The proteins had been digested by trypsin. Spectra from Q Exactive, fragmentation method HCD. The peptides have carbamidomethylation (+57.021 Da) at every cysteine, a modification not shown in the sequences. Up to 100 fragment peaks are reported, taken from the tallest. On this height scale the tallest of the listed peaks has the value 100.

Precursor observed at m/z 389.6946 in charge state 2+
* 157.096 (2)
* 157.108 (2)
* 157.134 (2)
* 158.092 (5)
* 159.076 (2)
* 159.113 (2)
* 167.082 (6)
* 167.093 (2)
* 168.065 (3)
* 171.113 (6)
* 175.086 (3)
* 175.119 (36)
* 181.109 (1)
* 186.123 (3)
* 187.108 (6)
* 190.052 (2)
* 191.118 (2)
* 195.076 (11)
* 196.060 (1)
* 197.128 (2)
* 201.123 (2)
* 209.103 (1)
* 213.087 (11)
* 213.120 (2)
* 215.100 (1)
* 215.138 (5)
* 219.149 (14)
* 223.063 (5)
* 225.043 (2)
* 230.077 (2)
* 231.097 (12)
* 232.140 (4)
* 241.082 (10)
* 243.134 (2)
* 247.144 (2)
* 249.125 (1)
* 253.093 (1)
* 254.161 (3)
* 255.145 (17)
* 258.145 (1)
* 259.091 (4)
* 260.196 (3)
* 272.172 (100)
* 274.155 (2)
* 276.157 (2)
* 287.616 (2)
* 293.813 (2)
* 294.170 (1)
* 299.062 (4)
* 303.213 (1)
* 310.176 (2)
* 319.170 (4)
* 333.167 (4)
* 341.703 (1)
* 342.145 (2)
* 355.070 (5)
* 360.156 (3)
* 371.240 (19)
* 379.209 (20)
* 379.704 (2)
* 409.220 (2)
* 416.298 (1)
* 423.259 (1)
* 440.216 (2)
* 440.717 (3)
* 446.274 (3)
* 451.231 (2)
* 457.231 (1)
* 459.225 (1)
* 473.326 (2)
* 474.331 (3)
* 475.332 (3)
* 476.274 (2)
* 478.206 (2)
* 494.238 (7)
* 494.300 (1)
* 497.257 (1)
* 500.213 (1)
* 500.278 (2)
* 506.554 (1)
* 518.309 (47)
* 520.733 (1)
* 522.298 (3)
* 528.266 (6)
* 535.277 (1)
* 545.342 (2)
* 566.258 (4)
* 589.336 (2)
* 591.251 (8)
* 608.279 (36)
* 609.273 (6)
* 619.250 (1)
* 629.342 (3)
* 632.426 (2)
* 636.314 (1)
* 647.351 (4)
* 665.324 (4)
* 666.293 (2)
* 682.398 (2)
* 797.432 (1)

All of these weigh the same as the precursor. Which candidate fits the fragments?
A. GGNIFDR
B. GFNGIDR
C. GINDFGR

Pick C, GINDFGR. The matched b and y ions number 1 for A, 1 for B and 6 for C.

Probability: 99%
Peaks accounted for: 157.108 = y(1)-H2O | 158.092 = y(1)-NH3 | 171.113 = b(2) | 175.119 = y(1) | 232.140 = y(2) | 379.209 = y(3) | 494.238 = y(4) | 591.251 = y(5)-NH3 | 608.279 = y(5)